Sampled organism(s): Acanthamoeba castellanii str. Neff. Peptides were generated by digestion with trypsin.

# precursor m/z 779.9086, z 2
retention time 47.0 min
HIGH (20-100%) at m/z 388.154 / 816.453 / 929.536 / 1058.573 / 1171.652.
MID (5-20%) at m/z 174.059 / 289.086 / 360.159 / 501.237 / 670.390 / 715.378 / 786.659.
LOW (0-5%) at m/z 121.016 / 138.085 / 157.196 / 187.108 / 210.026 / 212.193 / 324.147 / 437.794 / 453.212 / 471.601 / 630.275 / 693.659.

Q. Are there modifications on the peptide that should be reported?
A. Yes, it carries acetylation on the N-terminus.

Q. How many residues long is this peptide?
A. A total of 12 residues.

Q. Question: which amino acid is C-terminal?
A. The residue is arginine (R).

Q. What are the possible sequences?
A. (ac)-MDVLELPFHFLR
Estimated confidence: 0.99
Close rivals: n/a

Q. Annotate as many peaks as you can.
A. 174.059 [b1], 289.086 [b2], 360.159 [a3], 388.154 [b3], 501.237 [b4], 630.275 [b5], 816.453 [y6], 929.536 [y7], 1058.573 [y8], 1171.652 [y9]

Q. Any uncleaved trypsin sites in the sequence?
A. The peptide contains none.